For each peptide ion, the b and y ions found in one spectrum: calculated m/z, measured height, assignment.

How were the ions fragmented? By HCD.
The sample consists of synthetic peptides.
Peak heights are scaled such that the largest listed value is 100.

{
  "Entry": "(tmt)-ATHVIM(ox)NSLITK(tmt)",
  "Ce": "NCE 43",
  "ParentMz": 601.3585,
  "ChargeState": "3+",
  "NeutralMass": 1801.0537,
  "ions": [[904.567,5.0,"y6"],[898.502,1.0,"b6"],[790.524,7.0,"y5"],[751.466,13.0,"b5"],[703.492,14.0,"y4"],[638.382,36.0,"b4"],[590.407,39.0,"y3"],[550.292,2.0,"b8(2+)"],[539.314,100.0,"b3"],[506.776,5.0,"b7(2+)"],[477.323,69.0,"y2"],[449.755,13.0,"b6(2+)"],[402.255,28.0,"b2"],[376.276,31.0,"y1"],[376.237,10.0,"b5(2+)"],[319.695,40.0,"b4(2+)"],[301.207,10.0,"b1"],[270.161,58.0,"b3(2+)"]]
}

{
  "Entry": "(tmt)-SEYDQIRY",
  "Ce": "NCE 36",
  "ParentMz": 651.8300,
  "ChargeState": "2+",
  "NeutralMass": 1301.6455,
  "ions": [[986.458,8.0,"y7"],[965.478,18.0,"b6"],[857.415,13.0,"y6"],[852.394,55.0,"b5"],[724.335,100.0,"b4"],[694.352,10.0,"y5"],[609.308,20.0,"b3"],[579.325,57.0,"y4"],[561.293,18.0,"b7(2+)"],[451.266,3.0,"y3"],[446.245,30.0,"b2"],[338.182,5.0,"y2"],[317.202,8.0,"b1"],[182.081,11.0,"y1"]]
}

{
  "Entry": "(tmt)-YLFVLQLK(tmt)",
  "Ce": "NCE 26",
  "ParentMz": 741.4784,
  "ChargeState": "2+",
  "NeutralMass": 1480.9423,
  "ions": [[1106.681,49.0,"b7"],[1089.723,74.0,"y7"],[993.597,69.0,"b6"],[976.639,64.0,"y6"],[865.539,60.0,"b5"],[829.571,72.0,"y5"],[752.454,100.0,"b4"],[730.502,94.0,"y4"],[653.386,70.0,"b3"],[617.418,71.0,"y3"],[506.318,86.0,"b2"],[489.360,73.0,"y2"],[393.234,83.0,"b1"],[376.276,98.0,"y1"]]
}

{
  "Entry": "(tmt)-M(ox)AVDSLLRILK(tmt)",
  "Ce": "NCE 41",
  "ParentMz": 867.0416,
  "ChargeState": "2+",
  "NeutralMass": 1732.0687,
  "ions": [[1356.878,33.0,"y10"],[1285.840,17.0,"y9"],[1186.772,24.0,"y8"],[1071.745,98.0,"y7"],[984.713,11.0,"y6"],[871.629,7.0,"y5"],[862.454,2.0,"b6"],[678.942,14.0,"y10(2+)"],[662.338,5.0,"b4"],[643.424,4.0,"y9(2+)"],[602.444,30.0,"y3"],[593.890,6.0,"y8(2+)"],[547.311,2.0,"b3"],[536.376,100.0,"y7(2+)"],[492.860,21.0,"y6(2+)"],[489.360,32.0,"y2"],[448.243,5.0,"b2"],[436.318,2.0,"y5(2+)"],[377.206,11.0,"b1"],[376.276,50.0,"y1"]]
}

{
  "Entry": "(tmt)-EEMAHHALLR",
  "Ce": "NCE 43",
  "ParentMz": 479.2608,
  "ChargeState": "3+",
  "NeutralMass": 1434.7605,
  "ions": [[827.392,9.5,"b5"],[746.442,4.8,"y6"],[690.333,50.0,"b4"],[619.296,76.2,"b3"],[609.383,35.7,"y5"],[518.248,2.4,"b7(2+)"],[488.255,100.0,"b2"],[482.729,4.8,"b6(2+)"],[472.324,81.0,"y4"],[401.287,21.4,"y3"],[359.213,28.6,"b1"],[305.195,23.8,"y5(2+)"],[288.203,9.5,"y2"],[175.119,54.8,"y1"]]
}

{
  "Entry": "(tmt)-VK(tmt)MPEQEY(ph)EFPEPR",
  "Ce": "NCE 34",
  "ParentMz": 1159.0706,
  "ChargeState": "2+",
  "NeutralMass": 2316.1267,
  "ions": [[1500.604,7.0,"y11"],[1300.734,4.0,"b7"],[1171.691,3.0,"b6"],[1072.015,3.0,"b13(2+)"],[1043.632,9.0,"b5"],[1023.488,4.0,"b12(2+)"],[1017.408,6.0,"y7"],[994.955,9.0,"y13(2+)"],[914.590,2.0,"b4"],[910.441,9.0,"b10(2+)"],[836.907,5.0,"b9(2+)"],[817.537,39.0,"b3"],[774.378,2.0,"y6"],[686.497,40.0,"b2"],[650.870,3.0,"b7(2+)"],[645.336,24.0,"y5"],[498.267,21.0,"y4"],[401.214,2.0,"y3"],[329.239,18.0,"b1"],[272.172,100.0,"y2"],[175.119,8.0,"y1"]]
}

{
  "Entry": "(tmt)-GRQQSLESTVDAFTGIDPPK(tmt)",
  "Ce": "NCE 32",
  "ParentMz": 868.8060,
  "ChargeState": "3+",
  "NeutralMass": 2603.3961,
  "ions": [[1430.744,1.0,"b11"],[1103.630,1.0,"y8"],[1018.018,21.0,"b17(2+)"],[960.505,5.0,"b16(2+)"],[956.561,4.0,"y7"],[903.963,12.0,"b15(2+)"],[875.452,9.0,"b14(2+)"],[855.514,5.0,"y6"],[853.446,4.0,"y14(2+)"],[824.928,15.0,"b13(2+)"],[798.492,1.0,"y5"],[751.394,24.0,"b12(2+)"],[715.875,47.0,"b11(2+)"],[685.408,7.0,"y4"],[658.362,5.0,"b10(2+)"],[608.828,7.0,"b9(2+)"],[570.381,100.0,"y3"],[558.304,2.0,"b8(2+)"],[514.788,5.0,"b7(2+)"],[473.328,15.0,"y2"],[376.276,29.0,"y1"],[343.208,1.0,"y4(2+)"],[285.694,13.0,"y3(2+)"],[237.168,2.0,"y2(2+)"]]
}